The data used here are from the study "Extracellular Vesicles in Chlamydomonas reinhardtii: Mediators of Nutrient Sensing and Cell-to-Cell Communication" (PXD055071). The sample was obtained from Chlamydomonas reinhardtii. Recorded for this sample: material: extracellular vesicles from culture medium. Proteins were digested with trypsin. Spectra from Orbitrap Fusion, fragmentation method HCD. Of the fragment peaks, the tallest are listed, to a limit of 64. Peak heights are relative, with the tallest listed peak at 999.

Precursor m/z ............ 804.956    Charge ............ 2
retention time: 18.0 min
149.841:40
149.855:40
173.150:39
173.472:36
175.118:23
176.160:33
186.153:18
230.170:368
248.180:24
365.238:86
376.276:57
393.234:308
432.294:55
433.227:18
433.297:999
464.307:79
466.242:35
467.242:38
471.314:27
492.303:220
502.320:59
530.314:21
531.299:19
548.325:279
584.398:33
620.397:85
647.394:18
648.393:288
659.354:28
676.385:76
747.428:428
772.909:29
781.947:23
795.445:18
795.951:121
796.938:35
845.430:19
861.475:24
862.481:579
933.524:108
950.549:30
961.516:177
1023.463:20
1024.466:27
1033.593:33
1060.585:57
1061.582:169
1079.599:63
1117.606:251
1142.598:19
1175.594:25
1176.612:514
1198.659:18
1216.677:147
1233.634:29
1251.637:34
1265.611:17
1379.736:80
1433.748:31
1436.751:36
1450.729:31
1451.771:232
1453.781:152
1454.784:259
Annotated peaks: 376.28 = y1 | 433.30 = y2 | 548.33 = y3 | 676.39 = y4 | 961.52 = y7 | 1060.59 = y8 | 1117.61 = y9 | 1216.68 = y10 | 393.23 = b1 | 492.30 = b2 | 648.39 = b4 | 862.48 = b6 | 933.52 = b7 | 1061.58 = b8 | 1176.61 = b9 | 1233.63 = b10 | 530.31 = y3-H2O | 531.30 = y3-NH3 | 659.35 = y4-NH3 | 1198.66 = y10-H2O | 365.24 = a1 | 464.31 = a2 | 620.40 = a4 | 1033.59 = a8 | 795.95 = p-H2O++ | 230.17 = intact tag
Suggested sequence: [TMT6plex]-YVGVVDAQN[Deamidated]GK[TMT6plex], 0.99
Elemental formula: C66[13C]8H119N15[15N]2O22 | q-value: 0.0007 | Neutral mass: 1607.897 Da | Order not fixed by the main ion series: V5-D6